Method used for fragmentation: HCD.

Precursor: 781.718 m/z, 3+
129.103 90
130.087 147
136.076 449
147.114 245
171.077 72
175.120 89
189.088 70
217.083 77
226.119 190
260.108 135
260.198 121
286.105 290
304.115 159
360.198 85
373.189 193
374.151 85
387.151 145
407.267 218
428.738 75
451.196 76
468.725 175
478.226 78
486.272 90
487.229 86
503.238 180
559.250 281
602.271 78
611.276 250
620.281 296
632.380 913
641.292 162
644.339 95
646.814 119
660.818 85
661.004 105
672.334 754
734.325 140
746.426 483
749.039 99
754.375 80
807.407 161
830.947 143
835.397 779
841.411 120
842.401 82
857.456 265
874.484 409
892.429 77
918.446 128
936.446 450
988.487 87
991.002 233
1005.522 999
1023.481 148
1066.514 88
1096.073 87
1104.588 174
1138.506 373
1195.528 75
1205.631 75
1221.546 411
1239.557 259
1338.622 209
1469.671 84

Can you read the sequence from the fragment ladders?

A neutral mass of 2342.132 Da follows from the precursor at m/z 781.718 with charge 3+.

Reading the y ions from the C-terminus, with water plus a proton (19.018) as the start:
y1 147.114: +128.096 = K
y2 260.198: +113.084 = L/I
y3 407.267: +147.069 = F
y5 632.380: +225.113 = perhaps P + Q (order unknown)
y6 746.426: +114.046 = N
y7 874.484: +128.058 = Q
y8 1005.522: +131.038 = M
y9 1104.588: +99.066 = V
y10 1205.631: +101.043 = T
Whole peptide (MH+) minus the last y ion: 1137.51 = an unread stretch

For the b series, read from the N-terminus and start from a proton (1.007):
b? 559.250: +558.243 = an unread stretch
b? 672.334: +113.084 = L/I
b? 835.397: +163.063 = Y
b? 936.446: +101.049 = T
b? 1023.481: +87.035 = S
b? 1138.506: +115.025 = D
b? 1239.557: +101.051 = T
b? 1338.622: +99.065 = V
b? 1469.671: +131.049 = M

Partial sequence: <558.243>LYTSDTVMQN<225.113>FLK. Leu and Ile weigh the same, so both are written L.

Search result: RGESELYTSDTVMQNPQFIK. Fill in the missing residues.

Gap 558.243 -> RGESE (558.240)
Gap 225.113 -> PQ (225.111)
Whole peptide: calculated 2342.121 Da, measured 2342.132.

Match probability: 99%
Assignments: y1 (147.11), y2 (260.20), y3 (407.27), y5 (632.38), y6 (746.43), y7 (874.48), y8 (1005.52), y9 (1104.59), y10 (1205.63), b5 (559.25), b6 (672.33), b7 (835.40), b8 (936.45), b8++ (468.73), b9 (1023.48), b10 (1138.51), b11 (1239.56), b11++ (620.28), b12 (1338.62), b13 (1469.67), y1-H2O (129.10), y1-NH3 (130.09), y7-NH3 (857.46), y8-NH3 (988.49), b9-H2O++ (503.24), b11-H2O (1221.55), b11-H2O++ (611.28), a6 (644.34), a7 (807.41), TS-H2O internal (171.08), TS internal (189.09), ES internal (217.08), PQ internal (226.12), MQ internal (260.11), TSD-H2O internal (286.11), TSD internal (304.12), PQF internal (373.19), MQN internal (374.15), PQFI internal (486.27), NPQF internal (487.23), Imm-Y (136.08)